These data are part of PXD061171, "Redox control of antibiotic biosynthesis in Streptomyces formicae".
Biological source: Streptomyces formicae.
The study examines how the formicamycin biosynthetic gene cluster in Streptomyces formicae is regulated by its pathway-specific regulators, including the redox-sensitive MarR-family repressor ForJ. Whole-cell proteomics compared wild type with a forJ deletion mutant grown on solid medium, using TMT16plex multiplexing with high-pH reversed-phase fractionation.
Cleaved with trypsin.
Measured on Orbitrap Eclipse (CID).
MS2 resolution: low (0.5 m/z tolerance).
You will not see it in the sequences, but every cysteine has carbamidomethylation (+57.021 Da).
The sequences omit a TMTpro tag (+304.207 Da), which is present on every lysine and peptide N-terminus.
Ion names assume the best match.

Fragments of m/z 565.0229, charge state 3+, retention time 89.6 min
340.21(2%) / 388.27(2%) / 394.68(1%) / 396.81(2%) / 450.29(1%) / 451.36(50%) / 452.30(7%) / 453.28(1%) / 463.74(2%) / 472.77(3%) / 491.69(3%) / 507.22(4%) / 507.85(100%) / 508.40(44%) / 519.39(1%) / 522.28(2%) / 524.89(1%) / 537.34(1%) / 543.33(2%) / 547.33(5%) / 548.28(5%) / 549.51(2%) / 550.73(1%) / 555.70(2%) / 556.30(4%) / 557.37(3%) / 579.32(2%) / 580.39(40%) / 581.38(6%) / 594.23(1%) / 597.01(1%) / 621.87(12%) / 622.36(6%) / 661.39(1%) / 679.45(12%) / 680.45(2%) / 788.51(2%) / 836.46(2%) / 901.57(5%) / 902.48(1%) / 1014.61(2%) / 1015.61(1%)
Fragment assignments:
451.36	y1
580.39	y2
679.45	y3
452.30	b1
788.51	b5
901.57	b6
1014.61	b7
507.85	b7^2+
548.28	b8-18^2+
621.87	b9^2+ or y9^2+
453.28	b1 13C
581.38	y2 13C
680.45	y3 13C
902.48	b6 13C
1015.61	b7 13C
Plausible peptides:
* FAPPALLVEK (99%)
Calculated mass: 1692.0471 Da; Explained intensity: 71%; Backbone bonds with an ion: 6 of 9; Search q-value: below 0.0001; Neutral mass: 1692.047 Da